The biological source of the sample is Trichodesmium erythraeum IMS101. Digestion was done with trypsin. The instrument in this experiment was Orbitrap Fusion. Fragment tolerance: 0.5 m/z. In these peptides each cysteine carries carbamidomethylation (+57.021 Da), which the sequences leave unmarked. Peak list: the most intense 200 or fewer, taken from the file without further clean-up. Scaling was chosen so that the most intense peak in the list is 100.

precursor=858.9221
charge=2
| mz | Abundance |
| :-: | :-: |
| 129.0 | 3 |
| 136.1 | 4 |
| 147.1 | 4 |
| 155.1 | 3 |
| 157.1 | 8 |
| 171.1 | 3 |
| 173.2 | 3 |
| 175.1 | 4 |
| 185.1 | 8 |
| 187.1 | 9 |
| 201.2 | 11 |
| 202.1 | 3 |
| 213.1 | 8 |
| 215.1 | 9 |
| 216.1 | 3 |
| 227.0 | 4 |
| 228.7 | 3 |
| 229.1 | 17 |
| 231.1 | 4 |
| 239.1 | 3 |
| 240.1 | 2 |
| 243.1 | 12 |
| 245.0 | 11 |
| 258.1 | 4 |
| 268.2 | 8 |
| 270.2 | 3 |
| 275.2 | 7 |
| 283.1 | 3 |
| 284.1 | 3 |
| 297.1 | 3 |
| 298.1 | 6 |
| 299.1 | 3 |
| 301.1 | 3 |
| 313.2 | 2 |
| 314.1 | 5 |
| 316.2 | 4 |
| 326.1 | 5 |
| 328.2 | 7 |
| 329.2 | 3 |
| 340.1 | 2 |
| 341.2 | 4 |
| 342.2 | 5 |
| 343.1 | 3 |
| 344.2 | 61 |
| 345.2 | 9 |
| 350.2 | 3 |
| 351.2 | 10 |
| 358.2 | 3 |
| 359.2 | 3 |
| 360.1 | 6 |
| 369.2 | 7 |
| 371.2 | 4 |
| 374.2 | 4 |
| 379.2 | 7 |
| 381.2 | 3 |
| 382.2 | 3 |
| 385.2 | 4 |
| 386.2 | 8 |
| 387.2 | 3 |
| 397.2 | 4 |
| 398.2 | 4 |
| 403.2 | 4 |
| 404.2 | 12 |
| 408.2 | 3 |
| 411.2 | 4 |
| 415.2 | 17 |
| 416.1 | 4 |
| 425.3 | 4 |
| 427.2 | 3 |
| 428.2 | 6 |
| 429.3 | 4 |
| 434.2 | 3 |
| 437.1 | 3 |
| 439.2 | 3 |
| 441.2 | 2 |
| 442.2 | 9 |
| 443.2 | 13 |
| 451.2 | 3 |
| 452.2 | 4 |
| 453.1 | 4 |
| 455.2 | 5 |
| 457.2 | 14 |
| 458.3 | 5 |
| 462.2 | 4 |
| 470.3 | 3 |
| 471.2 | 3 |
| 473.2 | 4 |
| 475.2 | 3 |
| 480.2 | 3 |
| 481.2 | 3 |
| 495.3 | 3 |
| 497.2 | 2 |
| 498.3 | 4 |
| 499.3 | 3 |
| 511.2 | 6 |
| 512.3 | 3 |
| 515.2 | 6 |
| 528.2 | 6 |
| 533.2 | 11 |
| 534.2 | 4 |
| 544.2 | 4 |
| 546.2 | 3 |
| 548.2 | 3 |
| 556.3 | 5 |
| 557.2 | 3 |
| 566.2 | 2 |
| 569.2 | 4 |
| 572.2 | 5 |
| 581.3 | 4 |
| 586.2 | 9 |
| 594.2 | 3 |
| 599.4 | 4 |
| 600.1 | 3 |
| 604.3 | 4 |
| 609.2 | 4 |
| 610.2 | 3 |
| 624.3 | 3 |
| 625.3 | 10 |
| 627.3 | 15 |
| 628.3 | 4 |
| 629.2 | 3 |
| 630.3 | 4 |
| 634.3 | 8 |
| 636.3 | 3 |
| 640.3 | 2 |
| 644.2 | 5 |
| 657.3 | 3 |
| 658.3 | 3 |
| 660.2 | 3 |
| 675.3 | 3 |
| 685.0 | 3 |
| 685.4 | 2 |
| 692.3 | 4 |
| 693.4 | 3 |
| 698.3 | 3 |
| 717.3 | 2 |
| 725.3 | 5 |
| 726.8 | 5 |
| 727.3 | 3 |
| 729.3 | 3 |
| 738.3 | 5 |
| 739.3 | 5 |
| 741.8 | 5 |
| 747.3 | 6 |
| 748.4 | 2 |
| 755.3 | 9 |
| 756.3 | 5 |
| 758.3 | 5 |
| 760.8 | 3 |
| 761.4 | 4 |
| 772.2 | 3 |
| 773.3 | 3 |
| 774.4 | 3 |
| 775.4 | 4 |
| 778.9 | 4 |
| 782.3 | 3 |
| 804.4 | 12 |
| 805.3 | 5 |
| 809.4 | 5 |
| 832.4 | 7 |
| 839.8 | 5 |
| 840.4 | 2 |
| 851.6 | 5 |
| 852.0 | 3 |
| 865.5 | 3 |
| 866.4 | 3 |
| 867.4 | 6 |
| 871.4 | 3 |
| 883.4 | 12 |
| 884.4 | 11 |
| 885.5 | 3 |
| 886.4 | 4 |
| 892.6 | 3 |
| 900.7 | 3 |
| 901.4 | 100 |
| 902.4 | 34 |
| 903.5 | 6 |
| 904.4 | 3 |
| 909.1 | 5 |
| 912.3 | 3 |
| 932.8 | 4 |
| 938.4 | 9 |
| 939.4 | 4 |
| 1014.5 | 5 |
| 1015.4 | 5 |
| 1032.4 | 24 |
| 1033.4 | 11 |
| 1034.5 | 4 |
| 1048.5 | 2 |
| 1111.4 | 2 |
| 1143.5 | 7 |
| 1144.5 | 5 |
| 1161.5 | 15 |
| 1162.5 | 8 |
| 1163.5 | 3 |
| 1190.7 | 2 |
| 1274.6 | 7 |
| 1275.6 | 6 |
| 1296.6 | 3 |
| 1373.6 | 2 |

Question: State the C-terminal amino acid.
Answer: K (lysine).

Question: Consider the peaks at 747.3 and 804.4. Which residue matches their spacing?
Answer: Observed 57.1, residue mass 57.0, matched to glycine (G).

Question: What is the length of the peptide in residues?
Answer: Residue count: 15.

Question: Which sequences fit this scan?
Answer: VEDVLEMPGLTEEQK
Reliability: secure, 99%

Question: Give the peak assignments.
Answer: y1 = 147.1, y2 = 275.2, y3 = 404.2, y4 = 533.2, y5 = 634.3, y6 = 747.3, y7 = 804.4, y8 = 901.4, y9 = 1032.4, y10 = 1161.5, y11 = 1274.6, b2 = 229.1, b3 = 344.2, b4 = 443.2, b5 = 556.3, y3-H2O = 386.2, y4-H2O = 515.2, y8-H2O = 883.4, y8-H2O^2 = 442.2, y9-H2O = 1014.5, y10-H2O = 1143.5, b3-H2O = 326.1, b4-H2O = 425.3, a2 = 201.2, a4 = 415.2, a6 = 657.3, y4 13C = 534.2, y6 13C = 748.4, y7 13C = 805.3, y8 13C = 902.4, y9 13C = 1033.4, y10 13C = 1162.5, y11 13C = 1275.6

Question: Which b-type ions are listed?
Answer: b2, b3, b4 and b5.

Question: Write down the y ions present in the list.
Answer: y1, y2, y3, y4, y5, y6, y7, y8, y9, y10 and y11.